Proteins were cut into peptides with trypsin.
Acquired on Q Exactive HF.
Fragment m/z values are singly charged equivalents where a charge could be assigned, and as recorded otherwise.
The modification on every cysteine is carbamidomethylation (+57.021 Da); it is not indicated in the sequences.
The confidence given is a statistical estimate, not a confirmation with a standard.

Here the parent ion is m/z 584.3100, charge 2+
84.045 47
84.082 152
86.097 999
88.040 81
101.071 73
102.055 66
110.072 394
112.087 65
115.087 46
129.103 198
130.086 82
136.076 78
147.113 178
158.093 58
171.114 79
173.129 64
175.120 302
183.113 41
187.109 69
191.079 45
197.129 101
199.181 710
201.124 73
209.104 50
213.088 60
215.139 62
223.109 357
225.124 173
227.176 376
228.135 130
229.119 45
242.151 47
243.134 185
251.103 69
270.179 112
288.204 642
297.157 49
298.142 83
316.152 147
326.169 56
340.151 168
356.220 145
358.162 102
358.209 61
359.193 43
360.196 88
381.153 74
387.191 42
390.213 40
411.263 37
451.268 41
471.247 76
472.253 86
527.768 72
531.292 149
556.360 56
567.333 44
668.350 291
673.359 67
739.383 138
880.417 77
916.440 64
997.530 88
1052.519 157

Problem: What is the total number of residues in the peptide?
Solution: 11 amino acid residues.

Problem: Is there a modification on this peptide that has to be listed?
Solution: None.

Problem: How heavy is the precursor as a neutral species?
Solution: With 1.00728 as the proton mass, (m/z − 1.00728) × 2 = 1166.605 Da.

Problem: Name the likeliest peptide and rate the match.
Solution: ISDLAHGADIR (0.99)

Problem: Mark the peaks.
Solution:
- immonium L/I, 86.097
- y2, 288.204
- immonium H, 110.072
- y1, 175.120
- y6, 668.350
- y5, 531.292
- b3, 316.152
- y7, 739.383
- b3-H2O, 298.142
- immonium D, 88.040
- b9, 880.417
- internal HGAD, 381.153
- b2, 201.124
- y10^2, 527.768
- immonium R-NH3, 112.087
- a2, 173.129
- y1-NH3, 158.093
- internal AH, 209.104
- internal DL, 229.119
- internal SDLA, 387.191
- b2-H2O, 183.113

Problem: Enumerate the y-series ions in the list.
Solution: y1, y2, y5, y6, y7 and y10.

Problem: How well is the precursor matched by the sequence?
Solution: The calculated m/z comes out at 584.3095, for an error of +0.9 ppm.